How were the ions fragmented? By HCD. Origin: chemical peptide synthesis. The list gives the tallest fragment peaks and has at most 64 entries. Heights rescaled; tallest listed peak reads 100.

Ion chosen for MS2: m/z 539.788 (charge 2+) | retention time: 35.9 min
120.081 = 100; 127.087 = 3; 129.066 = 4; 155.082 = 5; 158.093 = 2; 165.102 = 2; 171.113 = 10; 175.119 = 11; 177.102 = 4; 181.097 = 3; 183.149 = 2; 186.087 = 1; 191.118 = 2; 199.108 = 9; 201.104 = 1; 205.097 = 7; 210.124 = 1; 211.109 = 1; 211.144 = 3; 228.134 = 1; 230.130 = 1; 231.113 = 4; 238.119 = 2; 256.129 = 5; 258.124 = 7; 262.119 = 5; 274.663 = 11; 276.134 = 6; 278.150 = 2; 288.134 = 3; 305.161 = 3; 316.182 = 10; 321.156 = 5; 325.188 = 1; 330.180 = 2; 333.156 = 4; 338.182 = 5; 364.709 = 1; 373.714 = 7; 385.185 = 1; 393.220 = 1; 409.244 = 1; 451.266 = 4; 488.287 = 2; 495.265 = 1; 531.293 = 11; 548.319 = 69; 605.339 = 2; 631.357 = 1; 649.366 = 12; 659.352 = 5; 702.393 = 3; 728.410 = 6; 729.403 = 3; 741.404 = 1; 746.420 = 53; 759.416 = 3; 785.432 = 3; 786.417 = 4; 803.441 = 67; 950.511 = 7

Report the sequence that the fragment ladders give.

Precursor m/z 539.788 at 2+ works out to 1077.561 Da neutral mass.

y series, read from the C-terminus, beginning at water plus a proton (19.018):
y1 175.119: +156.101 = R
y2 338.182: +163.063 = Y
y3 451.266: +113.084 = L/I
y4 548.319: +97.053 = P
y5 649.366: +101.047 = T
y6 746.420: +97.054 = P
y7 803.441: +57.021 = G
y8 950.511: +147.070 = F
Remaining mass between the last y ion and MH+: 128.06 = a gap that may be Q, or A + G (this step gives no order)

The b ions, taken from the N-terminus, build up from a proton (1.007):
b? 129.066: +128.059 = a gap that may be Q, or A + G (this step gives no order)
b? 276.134: +147.068 = F
b? 333.156: +57.022 = G

Result: <128.059>FGPTPLYR, incomplete where a mass is shown. L stands for leucine or isoleucine, which have the same mass.

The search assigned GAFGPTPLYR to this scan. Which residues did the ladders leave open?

- GA: calculated 128.059, observed 128.059
Peptide mass: 1077.561 Da (calculated).

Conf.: secure
Annotation:
* 175.119 = y1
* 338.182 = y2
* 451.266 = y3
* 548.319 = y4
* 649.366 = y5
* 325.188 = y5++
* 746.420 = y6
* 373.714 = y6++
* 803.441 = y7
* 950.511 = y8
* 129.066 = b2
* 276.134 = b3
* 333.156 = b4
* 158.093 = y1-NH3
* 321.156 = y2-NH3
* 531.293 = y4-NH3
* 631.357 = y5-H2O
* 316.182 = y5-H2O++
* 728.410 = y6-H2O
* 364.709 = y6-H2O++
* 785.432 = y7-H2O
* 786.417 = y7-NH3
* 393.220 = y7-H2O++
* 258.124 = b3-H2O
* 305.161 = a4
* 127.087 = internal GP-CO
* 155.082 = internal GP
* 171.113 = internal PT-CO
* 177.102 = internal FG-CO
* 181.097 = internal PT-H2O
* 183.149 = internal PL-CO
* 199.108 = internal PT
* 205.097 = internal FG
* 211.144 = internal PL
* 238.119 = internal GPT-H2O
* 256.129 = internal GPT
* 409.244 = internal PTPL
* 120.081 = imm F